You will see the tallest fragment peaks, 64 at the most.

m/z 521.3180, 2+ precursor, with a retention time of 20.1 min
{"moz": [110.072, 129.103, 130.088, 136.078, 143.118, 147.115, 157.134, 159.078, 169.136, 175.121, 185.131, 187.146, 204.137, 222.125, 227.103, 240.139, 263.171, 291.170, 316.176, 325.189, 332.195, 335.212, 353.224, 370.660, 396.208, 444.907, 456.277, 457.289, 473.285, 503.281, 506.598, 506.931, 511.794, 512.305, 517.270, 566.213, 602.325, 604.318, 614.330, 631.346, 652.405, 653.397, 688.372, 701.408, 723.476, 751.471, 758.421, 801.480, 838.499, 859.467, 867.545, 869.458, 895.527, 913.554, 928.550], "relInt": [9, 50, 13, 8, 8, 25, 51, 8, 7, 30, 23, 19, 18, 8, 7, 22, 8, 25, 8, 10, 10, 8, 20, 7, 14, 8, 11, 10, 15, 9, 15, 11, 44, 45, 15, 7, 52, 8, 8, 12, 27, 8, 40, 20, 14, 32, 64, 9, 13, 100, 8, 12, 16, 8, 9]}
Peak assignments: 147.115 is y1+ | 204.137 is y2+ | 291.170 is y3+ | 456.277 is b3+ | 652.405 is b5+ | 751.471 is b6+ | 838.499 is b7+ | 895.527 is b8+ | 129.103 is y1-H2O+ | 130.088 is y1-NH3+ | 723.476 is a6+
ID: RLWPVVSGK
Confidence: confident
Chemical formula: C49H80N14O11
Bond coverage: 5 of 8
Protein match: DNA-directed RNA polymerase subunit beta (rpoB, A0A4P6HLU9)
Position in protein: 974-982
Precursor neutral mass: 1040.621 Da
Order not fixed by the main ion series: R1-W3, P4-V5

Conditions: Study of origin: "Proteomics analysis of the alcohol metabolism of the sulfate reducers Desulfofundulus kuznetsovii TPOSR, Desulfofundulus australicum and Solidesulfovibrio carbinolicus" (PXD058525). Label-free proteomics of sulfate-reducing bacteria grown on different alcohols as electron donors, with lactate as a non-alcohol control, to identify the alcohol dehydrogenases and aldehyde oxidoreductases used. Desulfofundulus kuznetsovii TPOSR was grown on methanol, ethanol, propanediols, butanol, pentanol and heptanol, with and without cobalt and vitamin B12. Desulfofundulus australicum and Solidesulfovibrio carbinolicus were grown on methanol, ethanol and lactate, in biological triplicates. Recorded for this sample: material: cells; genotype: wild type; treatment: electron donor: ethanol; dose: 20 mM; medium: sulfate basal medium with cobalt and vitamin B12; time: mid-exponential phase. For digestion, trypsin was used. The instrument was Orbitrap Exploris 480, and the fragmentation method was HCD.